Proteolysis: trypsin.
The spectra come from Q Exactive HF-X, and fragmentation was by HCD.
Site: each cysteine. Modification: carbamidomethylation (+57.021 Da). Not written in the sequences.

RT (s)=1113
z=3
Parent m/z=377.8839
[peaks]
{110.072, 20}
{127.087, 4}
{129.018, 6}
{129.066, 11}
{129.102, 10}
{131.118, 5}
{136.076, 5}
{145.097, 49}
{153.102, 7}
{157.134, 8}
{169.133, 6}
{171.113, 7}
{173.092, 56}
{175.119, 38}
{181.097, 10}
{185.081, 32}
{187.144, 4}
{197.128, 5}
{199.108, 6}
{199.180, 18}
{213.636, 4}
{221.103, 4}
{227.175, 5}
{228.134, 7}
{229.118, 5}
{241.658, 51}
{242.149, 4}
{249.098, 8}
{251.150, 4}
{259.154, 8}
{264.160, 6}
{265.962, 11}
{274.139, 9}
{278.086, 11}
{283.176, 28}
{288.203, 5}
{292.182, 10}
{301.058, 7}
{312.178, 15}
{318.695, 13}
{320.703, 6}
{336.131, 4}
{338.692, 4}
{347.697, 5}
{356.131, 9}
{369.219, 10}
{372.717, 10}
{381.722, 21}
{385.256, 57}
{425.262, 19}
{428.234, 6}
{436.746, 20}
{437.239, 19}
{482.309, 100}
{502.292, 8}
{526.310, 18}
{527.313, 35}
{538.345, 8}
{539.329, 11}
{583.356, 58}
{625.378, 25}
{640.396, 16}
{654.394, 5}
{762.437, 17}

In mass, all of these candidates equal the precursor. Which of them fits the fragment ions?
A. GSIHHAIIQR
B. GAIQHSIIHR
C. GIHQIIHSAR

Candidate B: GAIQHSIIHR.

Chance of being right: 0.99
Fragment annotation: imm(H) = 110.072, b2 = 129.066, y1 = 175.119, b3 = 242.149, y2 = 312.178, y6-H2O²⁺ = 372.717, y6²⁺ = 381.722, y3 = 425.262, y7-H2O²⁺ = 436.746, y7-NH3²⁺ = 437.239, y8²⁺ = 502.292, y4 = 538.345, y5 = 625.378, y6 = 762.437
Another precursor seems to contribute: TATPPLR/2 at m/z 378.22, with b2 = 173.092, b3 = 274.139, y2 = 288.203, y3 = 385.256, y4 = 482.309, y5 = 583.356, y6 = 654.394